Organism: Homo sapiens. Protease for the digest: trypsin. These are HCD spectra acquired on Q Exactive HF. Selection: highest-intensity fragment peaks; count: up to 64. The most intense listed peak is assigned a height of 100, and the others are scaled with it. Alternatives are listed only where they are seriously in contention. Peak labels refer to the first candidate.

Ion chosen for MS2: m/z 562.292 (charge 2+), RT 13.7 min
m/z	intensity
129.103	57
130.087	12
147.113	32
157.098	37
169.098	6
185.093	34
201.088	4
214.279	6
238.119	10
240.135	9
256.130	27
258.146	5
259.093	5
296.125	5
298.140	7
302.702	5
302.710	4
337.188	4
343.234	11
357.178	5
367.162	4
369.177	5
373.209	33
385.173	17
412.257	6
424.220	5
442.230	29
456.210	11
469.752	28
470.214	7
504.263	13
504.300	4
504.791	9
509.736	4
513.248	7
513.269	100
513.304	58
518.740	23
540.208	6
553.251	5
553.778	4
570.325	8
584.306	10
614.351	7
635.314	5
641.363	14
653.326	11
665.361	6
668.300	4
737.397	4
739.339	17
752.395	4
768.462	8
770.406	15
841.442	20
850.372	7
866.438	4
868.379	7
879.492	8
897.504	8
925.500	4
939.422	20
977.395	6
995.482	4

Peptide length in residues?
9 residues.

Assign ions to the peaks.
147.11 -> y1, 343.23 -> y3, 737.40 -> y6, 866.44 -> y7, 995.48 -> y8, 258.15 -> b2, 614.35 -> b5, 129.10 -> y1-H2O, 130.09 -> y1-NH3, 412.26 -> y4-H3PO4, 768.46 -> y7-H3PO4, 897.50 -> y8-H3PO4, 240.14 -> b2-H2O, 369.18 -> b3-H2O, 879.49 -> b8-H3PO4, 513.30 -> precursor-H3PO4^2, 553.78 -> precursor-NH3^2

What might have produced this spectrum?
1) KEEVKS(ph)PVK [almost certain, 99%]